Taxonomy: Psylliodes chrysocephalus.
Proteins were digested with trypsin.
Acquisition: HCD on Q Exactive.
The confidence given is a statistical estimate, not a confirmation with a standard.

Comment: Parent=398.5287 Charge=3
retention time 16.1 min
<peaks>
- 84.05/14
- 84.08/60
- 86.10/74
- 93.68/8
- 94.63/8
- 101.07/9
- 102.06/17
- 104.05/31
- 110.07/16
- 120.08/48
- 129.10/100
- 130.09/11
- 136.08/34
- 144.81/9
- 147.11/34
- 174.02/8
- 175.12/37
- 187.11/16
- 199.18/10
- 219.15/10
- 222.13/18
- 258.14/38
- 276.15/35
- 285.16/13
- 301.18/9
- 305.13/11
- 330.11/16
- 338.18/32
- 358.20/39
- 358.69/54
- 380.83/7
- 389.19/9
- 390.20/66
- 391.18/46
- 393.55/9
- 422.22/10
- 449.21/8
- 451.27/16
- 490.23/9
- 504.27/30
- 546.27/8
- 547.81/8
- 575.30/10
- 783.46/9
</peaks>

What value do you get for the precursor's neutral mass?
Computed: 1192.564 Da. Method: (m/z − 1.00728) × 3.

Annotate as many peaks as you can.
129.10 -> y1-H2O, 86.10 -> imm(L/I), 84.08 -> imm(K-NH3), 391.18 -> y3, 258.14 -> y2-H2O, 276.15 -> y2, 147.11 -> y1, 104.05 -> imm(M), 504.27 -> y4, 102.06 -> imm(E), 84.05 -> imm(E-H2O), 130.09 -> y1-NH3, 575.30 -> y5, 490.23 -> b4

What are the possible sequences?
1. TKMEEAIDEK (confident)

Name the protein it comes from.
Endoplasmic reticulum chaperone BIP (PSYICH_LOCUS7878, A0A9P0CZ49), residues 593 to 602.

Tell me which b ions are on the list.
b4.